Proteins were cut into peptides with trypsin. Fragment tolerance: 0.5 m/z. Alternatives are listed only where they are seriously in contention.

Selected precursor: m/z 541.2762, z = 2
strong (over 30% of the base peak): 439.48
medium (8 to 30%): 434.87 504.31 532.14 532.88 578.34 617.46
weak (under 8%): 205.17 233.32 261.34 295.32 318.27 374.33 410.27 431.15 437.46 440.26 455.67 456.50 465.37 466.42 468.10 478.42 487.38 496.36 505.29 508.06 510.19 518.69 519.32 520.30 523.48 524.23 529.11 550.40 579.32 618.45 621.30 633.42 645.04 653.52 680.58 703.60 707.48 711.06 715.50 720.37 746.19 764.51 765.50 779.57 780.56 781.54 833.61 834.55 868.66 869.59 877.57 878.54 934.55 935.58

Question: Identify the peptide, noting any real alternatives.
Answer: FGPYIWNGK
Reliability: 99%
Alternatives: none found

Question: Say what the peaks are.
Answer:
  318.27 y3
  439.48 y7(2+)
  465.37 b4
  466.42 b4 13C
  504.31 y4
  505.29 y4 13C
  532.14 p-H2O(2+)
  550.40 a5
  578.34 b5
  579.32 b5 13C
  617.46 y5
  618.45 y5 13C
  780.56 y6
  781.54 y6 13C
  877.57 y7
  878.54 b7
  934.55 y8
  935.58 b8

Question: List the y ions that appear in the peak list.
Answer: y3, y4, y5, y6, y7 and y8.

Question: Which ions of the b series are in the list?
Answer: b4, b5, b7 and b8.

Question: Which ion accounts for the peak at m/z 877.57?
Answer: The identity of the m/z 877.57 peak is y7: the last 7 residues (PYIWNGK), charge 1+.